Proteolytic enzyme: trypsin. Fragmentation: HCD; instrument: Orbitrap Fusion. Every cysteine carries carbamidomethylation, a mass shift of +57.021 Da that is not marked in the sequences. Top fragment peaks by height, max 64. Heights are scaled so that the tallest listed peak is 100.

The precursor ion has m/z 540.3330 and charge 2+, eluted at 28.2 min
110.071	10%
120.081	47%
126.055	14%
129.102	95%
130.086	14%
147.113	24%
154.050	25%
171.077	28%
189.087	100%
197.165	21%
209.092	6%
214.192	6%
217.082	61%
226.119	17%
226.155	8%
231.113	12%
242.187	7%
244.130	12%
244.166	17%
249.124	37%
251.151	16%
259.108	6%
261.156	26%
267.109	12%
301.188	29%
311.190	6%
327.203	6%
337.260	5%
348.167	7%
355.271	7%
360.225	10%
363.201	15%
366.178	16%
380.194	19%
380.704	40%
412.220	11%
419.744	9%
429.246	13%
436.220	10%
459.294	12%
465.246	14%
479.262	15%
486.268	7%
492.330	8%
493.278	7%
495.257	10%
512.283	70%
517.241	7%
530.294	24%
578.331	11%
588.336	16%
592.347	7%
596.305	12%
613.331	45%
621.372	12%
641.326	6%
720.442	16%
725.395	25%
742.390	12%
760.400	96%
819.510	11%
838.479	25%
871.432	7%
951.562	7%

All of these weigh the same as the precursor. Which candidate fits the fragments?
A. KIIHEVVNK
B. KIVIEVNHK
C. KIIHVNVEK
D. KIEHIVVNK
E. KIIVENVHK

KIIHEVVNK, choice A.

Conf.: secure
Fragment matches:
m/z 129.102: y1-18
m/z 261.156: y2
m/z 725.395: y6
m/z 838.479: y7
m/z 147.113: y1
m/z 380.194: int. IHE
m/z 588.336: y5
m/z 720.442: b6
m/z 366.178: int. HEV
m/z 479.262: int. IHEV
m/z 363.201: y6^2+
m/z 130.086: y1-17
m/z 465.246: int. HEVV
m/z 459.294: y4
m/z 244.130: y2-17
m/z 621.372: b5
m/z 819.510: b7
m/z 360.225: y3
m/z 110.071: immonium H
m/z 419.744: y7^2+
m/z 492.330: b4
m/z 348.167: int. HEV-18
m/z 355.271: b3
m/z 493.278: int. IIHE
m/z 951.562: y8
m/z 242.187: b2
m/z 214.192: a2
m/z 311.190: b5^2+
m/z 337.260: b3-18